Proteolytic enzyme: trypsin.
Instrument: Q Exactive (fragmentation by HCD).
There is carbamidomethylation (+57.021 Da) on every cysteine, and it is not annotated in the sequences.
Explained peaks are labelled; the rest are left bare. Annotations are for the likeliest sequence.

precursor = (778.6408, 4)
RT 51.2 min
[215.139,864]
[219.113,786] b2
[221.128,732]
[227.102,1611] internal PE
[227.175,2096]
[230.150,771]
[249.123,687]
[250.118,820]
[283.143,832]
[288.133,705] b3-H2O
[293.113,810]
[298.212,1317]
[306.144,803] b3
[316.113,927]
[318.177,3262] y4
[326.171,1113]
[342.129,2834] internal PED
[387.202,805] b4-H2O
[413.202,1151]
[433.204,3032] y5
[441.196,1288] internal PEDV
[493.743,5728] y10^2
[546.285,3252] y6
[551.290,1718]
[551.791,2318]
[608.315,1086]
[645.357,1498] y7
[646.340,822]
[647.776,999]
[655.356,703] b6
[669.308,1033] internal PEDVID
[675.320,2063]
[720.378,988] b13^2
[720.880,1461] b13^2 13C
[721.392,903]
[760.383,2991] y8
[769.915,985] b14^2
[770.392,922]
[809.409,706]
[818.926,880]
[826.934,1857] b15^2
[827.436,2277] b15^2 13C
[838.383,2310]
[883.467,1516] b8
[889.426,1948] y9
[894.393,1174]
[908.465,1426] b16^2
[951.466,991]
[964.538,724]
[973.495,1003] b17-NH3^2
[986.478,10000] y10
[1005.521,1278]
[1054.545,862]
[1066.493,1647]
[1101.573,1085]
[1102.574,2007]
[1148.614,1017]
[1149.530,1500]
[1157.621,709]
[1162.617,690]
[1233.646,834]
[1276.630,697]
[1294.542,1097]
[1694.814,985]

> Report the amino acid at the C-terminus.
Lysine, written K.

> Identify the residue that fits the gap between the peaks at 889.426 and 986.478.
The residue mass of proline (P) is 97.053, which matches the gap of 97.052.

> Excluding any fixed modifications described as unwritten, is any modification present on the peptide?
No modification to report.

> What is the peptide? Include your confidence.
AFSVIHDLKEIADVNYFYPEDVIDGGGK
P(correct): 99%
Apparently also in the isolation window: LIALTKPSFSPLDLYEAWNR (3+, m/z 778.76): b2 227.175, b3 298.212, y5 675.320, y6 838.383, y7 951.466, y8 1066.493, y10 1276.630, y14 1694.814